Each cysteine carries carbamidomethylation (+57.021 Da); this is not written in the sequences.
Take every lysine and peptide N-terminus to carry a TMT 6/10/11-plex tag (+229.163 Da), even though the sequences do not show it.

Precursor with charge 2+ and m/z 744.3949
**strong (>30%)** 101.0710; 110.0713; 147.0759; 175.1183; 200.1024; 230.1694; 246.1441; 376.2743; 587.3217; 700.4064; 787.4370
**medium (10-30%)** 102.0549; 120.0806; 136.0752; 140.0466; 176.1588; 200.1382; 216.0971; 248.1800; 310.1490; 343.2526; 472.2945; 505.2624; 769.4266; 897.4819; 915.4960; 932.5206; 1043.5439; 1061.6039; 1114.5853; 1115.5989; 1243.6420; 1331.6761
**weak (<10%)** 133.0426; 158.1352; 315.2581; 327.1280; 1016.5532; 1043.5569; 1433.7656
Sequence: IEDLSQQAQVQ, probability 90%
PTMs: only the fixed ones | Molecular formula: C60[13C]4H107N16[15N]O23 | Monoisotopic mass: 1486.7830 Da | Error: -5.2 ppm | From protein: NAC-A/B domain-containing protein (NEMVEDRAFT_v1g240229, A7RRQ8) | Cleavage: one end was not made by the enzyme | Residues whose order the peaks leave open: none
Peak assignments:
y1	147.0759
whole tag	230.1694
Q immonium	101.0710
b3	587.3217
b5	787.4370
y2	246.1441
b4	700.4064
internal QA	200.1024
b6	915.4960
b5-H2O	769.4266
b6-H2O	897.4819
b8	1114.5853
internal SQ	216.0971
b1	343.2526
E immonium	102.0549
b2	472.2945
a1	315.2581
b7	1043.5569

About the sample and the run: Biological source: Nematostella vectensis. Enzymatic digestion was performed using trypsin. The instrument in this experiment was Q Exactive.